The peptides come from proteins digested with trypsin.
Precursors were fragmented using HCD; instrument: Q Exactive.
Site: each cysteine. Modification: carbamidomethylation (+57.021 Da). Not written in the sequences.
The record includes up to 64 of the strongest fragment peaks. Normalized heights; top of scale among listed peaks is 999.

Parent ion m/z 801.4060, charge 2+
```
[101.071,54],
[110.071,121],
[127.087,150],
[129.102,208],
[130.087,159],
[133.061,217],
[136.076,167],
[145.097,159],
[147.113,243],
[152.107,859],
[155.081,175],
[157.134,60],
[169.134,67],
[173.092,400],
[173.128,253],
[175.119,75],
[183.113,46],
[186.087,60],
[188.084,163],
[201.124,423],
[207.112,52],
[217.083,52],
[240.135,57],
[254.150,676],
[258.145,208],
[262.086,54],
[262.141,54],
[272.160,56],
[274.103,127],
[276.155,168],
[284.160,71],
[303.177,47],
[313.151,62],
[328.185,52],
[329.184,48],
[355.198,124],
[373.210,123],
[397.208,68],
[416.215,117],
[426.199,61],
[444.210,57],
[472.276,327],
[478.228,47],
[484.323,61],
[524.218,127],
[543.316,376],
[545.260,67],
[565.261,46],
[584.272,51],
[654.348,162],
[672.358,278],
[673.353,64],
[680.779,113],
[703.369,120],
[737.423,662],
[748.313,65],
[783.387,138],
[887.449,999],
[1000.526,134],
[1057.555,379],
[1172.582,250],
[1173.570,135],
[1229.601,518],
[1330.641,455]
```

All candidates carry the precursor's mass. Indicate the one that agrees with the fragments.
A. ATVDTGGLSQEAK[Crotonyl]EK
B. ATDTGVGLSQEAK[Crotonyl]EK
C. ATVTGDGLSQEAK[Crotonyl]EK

Answer: C (ATVTGDGLSQEAK[Crotonyl]EK).

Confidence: 0.99
Explained peaks:
147.113 → y1
276.155 → y2
472.276 → y3
543.316 → y4
672.358 → y5
887.449 → y7
1000.526 → y8
1057.555 → y9
1172.582 → y10
1229.601 → y11
1330.641 → y12
173.092 → b2
272.160 → b3
373.210 → b4
545.260 → b6
129.102 → y1-18
130.087 → y1-17
258.145 → y2-18
654.348 → y5-18
783.387 → y6-17
155.081 → b2-18
254.150 → b3-18
355.198 → b4-18
584.272 → b7-18
145.097 → a2
173.128 → int(TV-28)
183.113 → int(TV-18)
201.124 → int(TV)
274.103 → int(TGD)
329.184 → int(LSQ)
397.208 → int(EAK[Crotonyl])
101.071 → imm Q